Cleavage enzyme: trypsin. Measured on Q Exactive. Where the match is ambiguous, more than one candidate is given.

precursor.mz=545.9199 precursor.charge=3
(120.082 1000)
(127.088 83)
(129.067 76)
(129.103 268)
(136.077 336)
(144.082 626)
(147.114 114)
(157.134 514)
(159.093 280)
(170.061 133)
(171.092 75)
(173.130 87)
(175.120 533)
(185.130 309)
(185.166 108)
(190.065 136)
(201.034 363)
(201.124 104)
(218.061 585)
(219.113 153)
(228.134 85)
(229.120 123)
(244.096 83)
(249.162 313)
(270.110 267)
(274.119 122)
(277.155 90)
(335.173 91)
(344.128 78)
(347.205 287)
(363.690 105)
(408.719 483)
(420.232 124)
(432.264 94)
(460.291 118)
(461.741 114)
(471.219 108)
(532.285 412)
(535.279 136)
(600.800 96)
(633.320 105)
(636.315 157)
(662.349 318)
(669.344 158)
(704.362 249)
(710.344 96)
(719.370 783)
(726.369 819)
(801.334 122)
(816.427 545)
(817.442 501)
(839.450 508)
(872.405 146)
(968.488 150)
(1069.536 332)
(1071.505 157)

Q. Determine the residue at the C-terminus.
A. R = arginine.

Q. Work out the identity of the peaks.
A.
175.120 → y1 +R
532.285 → y5
669.344 → y6 +H
335.173 → y6^2+
726.369 → y7 +G
363.690 → y7^2+
839.450 → y8 +L
420.232 → y8^2+
968.488 → y9 +E
1069.536 → y10 +T
535.279 → y10^2+
600.800 → y11^2+ +M
636.315 → y12^2+ +A
218.061 → b2 +GC[+57.0215]
190.065 → a2
120.082 → immonium F

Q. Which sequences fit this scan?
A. {"GC[+57.0215]FAMTELGHGSNVR": "99%"}

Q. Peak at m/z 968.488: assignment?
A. m/z 968.488 corresponds to y9, i.e. the last 9 residues (ELGHGSNVR), charge 1+.

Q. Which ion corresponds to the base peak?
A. The signal at m/z 120.082 is annotated immonium F: the immonium ion of phenylalanine.

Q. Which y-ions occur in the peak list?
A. y1, y5, y6, y7, y8, y9, y10, y11 and y12.

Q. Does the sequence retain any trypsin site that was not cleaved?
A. Missed sites: 0.